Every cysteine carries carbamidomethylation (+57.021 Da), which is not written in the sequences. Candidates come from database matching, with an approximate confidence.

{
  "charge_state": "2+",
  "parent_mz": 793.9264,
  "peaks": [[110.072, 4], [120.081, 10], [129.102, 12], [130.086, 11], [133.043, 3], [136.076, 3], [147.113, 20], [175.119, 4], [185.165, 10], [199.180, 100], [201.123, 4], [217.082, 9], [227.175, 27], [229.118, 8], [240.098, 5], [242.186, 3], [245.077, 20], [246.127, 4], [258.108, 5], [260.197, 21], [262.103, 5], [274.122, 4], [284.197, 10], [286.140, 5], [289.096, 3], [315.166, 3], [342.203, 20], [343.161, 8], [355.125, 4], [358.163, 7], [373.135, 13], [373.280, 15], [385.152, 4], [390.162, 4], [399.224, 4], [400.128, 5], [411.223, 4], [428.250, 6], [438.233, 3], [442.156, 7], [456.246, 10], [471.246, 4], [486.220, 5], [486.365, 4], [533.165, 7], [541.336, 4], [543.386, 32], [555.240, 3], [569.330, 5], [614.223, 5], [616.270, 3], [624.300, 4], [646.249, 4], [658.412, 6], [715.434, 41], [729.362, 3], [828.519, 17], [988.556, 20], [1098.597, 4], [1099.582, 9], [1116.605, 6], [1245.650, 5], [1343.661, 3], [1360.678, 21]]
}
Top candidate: IIDEQCIGDGLLLK (confidence 99%)
Modifications: only the fixed ones
Monoisotopic mass: 1585.8385 Da
Precursor mass error: -0.2 ppm
Bond coverage: 12 of 13
Measured neutral mass: 1585.838 Da
Annotation: y(1)-H2O 129.102 | y(1)-NH3 130.086 | imm. C(cam) 133.043 | y(1) 147.113 | a(2) 199.180 | int ID-CO 201.123 | int DE-CO 217.082 | b(2) 227.175 | int ID 229.118 | int EQ-H2O 240.098 | y(2)-H2O 242.186 | int DE 245.077 | int CI-CO 246.127 | int EQ 258.108 | y(2) 260.197 | int CI 274.122 | int GLL 284.197 | int IGD 286.140 | int QC 289.096 | b(3) 342.203 | int IGDG 343.161 | int DEQ-H2O 355.125 | int IDE 358.163 | int DEQ 373.135 | y(3) 373.280 | int DGLL 399.224 | b(4) 471.246 | int IDEQ 486.220 | y(4) 486.365 | int DEQC 533.165 | y(5) 543.386 | y(6) 658.412 | y(7) 715.434 | y(8) 828.519 | y(9) 988.556 | y(10)-H2O 1098.597 | y(10)-NH3 1099.582 | y(10) 1116.605 | y(11) 1245.650 | y(12)-NH3 1343.661 | y(12) 1360.678

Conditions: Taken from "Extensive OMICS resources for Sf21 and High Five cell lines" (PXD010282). The study's record names Spodoptera frugiperda and Trichoplusia ni. Recorded for this sample: strain: Sf21; material: cells; extract: tryptic peptides, high pH reversed-phase prefractionated; method: MaxQuant Andromeda peak list, HCD FTMS. Protease: trypsin. Multiply charged fragments may be listed at their singly charged m/z, since the data were charge-deconvoluted.